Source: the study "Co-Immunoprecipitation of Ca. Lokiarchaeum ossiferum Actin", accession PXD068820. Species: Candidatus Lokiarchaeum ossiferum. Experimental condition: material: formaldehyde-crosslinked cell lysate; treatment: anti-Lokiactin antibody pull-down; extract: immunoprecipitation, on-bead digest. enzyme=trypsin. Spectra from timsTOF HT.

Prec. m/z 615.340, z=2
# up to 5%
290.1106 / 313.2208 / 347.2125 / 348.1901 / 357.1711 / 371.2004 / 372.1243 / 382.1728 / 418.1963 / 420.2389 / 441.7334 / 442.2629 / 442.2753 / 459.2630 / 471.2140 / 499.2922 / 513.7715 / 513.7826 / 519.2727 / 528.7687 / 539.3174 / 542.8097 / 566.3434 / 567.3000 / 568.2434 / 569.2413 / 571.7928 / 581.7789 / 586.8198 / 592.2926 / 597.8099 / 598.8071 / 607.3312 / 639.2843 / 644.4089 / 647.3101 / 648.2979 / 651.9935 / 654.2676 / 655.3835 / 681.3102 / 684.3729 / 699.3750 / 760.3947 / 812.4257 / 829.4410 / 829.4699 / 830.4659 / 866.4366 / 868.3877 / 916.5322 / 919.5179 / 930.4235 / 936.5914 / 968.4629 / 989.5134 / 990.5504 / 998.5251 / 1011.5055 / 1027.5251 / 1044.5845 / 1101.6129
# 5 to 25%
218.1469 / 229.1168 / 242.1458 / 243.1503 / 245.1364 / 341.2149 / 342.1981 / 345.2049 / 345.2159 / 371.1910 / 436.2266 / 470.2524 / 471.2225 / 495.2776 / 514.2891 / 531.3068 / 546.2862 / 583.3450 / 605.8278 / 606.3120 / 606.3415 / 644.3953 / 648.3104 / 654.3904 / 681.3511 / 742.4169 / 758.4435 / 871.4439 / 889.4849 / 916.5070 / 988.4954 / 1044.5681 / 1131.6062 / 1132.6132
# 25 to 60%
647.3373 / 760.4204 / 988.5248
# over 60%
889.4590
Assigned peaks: int VE at 229.12 | b3 at 242.15 | a4 at 313.22 | b4 at 341.21 | y3 at 345.22 | y8-18^2+ at 436.23 | a5 at 442.26 | y4 at 459.26 | b5 at 470.25 | y5 at 546.29 | b6 at 583.35 | precursor-18^2+ at 606.34 | y6 at 647.34 | y7-18 at 742.42 | y7 at 760.42 | y8-18 at 871.44 | y8 at 889.46 | y9 at 988.52 | y10 at 1101.61
Proposed peptides:
1. AGIVELTSNPTK (confidence 99%)
Modified residues: none; Molecular formula: C53H92N14O19; Theoretical neutral mass: 1228.6663 Da; Backbone bonds with an ion: 8 of 11; Residues the ladder does not order: A1-G2, P10-K12